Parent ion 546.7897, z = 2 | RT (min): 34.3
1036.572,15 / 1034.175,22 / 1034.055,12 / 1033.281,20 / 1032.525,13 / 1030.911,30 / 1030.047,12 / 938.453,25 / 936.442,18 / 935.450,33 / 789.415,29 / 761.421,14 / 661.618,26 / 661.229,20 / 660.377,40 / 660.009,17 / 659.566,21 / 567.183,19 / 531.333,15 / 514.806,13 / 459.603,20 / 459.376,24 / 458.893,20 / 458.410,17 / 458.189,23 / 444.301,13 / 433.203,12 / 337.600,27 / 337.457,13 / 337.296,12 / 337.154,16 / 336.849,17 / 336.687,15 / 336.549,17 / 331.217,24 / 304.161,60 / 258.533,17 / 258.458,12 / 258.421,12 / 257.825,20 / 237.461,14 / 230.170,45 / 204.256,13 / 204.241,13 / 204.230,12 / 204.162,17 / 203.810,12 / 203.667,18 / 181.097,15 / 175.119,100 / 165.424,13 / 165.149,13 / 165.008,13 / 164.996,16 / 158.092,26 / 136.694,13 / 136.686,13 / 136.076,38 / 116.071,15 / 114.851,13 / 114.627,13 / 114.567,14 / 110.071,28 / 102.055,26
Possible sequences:
#1 (tmt)-TISEEER, possible
#2 (tmt)-TLSEEER, possible
Marked peaks (best match):
175.119 → y1
304.161 → y2
230.170 → intact tag
660.377 → b4
789.415 → b5
102.055 → imm. E
158.092 → y1-NH3
331.217 → b1
531.333 → b3
761.421 → a5
444.301 → b2
433.203 → y3

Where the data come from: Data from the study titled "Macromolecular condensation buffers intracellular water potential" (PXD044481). The sample was prepared from Mus musculus. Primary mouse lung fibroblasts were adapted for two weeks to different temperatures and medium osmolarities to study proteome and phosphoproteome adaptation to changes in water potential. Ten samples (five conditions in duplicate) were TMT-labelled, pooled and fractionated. Recorded for this sample: material: primary lung fibroblasts; tmt channels: control, hypoosmotic, hyperosmotic, low temperature, high temperature (duplicates) mixed in one run. Digestion protease: trypsin. Mass spectrometer Q Exactive, fragmentation HCD.